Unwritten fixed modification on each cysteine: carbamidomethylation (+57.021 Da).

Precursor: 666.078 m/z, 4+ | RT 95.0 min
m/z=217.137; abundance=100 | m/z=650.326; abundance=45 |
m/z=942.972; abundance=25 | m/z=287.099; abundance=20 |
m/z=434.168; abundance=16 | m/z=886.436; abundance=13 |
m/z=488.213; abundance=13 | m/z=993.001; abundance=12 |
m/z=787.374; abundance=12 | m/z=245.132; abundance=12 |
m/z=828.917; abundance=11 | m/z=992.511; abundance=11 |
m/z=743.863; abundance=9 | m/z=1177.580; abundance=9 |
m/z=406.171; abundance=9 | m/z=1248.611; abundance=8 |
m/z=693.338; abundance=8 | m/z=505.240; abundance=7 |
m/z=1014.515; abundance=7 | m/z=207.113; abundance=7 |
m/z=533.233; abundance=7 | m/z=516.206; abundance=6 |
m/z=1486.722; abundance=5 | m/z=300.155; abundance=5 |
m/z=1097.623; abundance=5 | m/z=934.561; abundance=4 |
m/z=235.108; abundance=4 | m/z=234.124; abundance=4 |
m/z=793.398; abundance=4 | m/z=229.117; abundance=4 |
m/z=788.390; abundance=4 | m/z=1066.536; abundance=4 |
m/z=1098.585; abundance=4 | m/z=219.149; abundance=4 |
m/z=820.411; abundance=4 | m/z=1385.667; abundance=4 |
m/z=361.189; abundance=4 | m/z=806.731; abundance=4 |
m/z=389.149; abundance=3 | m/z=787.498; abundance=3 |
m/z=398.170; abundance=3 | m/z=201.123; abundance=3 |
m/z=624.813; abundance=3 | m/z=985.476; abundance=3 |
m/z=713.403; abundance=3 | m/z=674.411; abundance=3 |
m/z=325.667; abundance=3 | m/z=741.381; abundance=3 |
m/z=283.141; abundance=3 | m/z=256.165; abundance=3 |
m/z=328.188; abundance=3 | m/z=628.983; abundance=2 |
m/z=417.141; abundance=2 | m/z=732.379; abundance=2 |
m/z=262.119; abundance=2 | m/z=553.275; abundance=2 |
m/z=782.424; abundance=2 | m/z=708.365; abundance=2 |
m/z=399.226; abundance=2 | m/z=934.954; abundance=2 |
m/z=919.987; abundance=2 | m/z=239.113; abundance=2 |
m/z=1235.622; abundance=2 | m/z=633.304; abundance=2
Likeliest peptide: MIDGNFVIDAVTHAYNLHPTNYR (high, 99%)
PTMs: none; Calculated monoisotopic mass: 2660.2806 Da; Intensity explained: 73%; Protein match: Amidohydrolase family protein (MXAN_0094, Q1DG46); Residues: 1-23; Protein's organism: Myxococcus xanthus; Precursor neutral mass: 2660.283 Da
Annotated peaks: VT internal at 201.123, AY-CO internal at 207.113, a2 at 217.137, ID internal at 229.117, NF-CO internal at 234.124, AY internal at 235.108, TH internal at 239.113, b2 at 245.132, NF internal at 262.119, DGN internal at 287.099, IDA internal at 300.155, y5++ at 325.667, VID internal at 328.188, NFV internal at 361.189, VIDA internal at 399.226, DGNF internal at 434.168, y4 at 553.275, y10++ at 624.813, y16+++ at 628.983, y5-NH3 at 633.304, y5 at 650.326, y11++ at 693.338, y12++ at 743.863, y13++ at 793.398, y14-NH3++ at 820.411, y14++ at 828.917, y15++ at 886.436, y16++ at 942.972, y17++ at 992.511, y8 at 1014.515, y9 at 1177.580, y10 at 1248.611, y11 at 1385.667, y12 at 1486.722

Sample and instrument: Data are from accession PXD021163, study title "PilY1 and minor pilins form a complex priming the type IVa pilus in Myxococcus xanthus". The analysed material came from Myxococcus xanthus DK 1622. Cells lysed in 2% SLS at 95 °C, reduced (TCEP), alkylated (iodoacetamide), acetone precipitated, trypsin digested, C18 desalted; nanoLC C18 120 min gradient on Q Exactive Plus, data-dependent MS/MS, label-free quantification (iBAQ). Experimental condition: strain: DK1622 derivative. The peptides result from digestion with trypsin.